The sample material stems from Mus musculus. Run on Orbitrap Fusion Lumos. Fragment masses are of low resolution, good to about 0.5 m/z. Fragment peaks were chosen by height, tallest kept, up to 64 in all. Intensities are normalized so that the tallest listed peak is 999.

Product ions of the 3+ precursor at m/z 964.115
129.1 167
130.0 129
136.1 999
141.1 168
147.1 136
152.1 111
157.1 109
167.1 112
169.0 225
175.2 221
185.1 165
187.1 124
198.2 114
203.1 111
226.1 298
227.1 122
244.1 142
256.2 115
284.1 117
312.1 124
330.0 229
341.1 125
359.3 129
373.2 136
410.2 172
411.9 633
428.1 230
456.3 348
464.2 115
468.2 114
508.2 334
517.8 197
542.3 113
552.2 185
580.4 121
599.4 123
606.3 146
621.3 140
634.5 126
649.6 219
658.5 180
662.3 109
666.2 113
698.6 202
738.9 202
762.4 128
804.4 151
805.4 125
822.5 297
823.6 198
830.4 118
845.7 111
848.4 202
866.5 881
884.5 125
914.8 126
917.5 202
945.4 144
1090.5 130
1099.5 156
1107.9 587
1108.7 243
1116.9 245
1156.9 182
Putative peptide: not identified
Observed mass: 2889.323 Da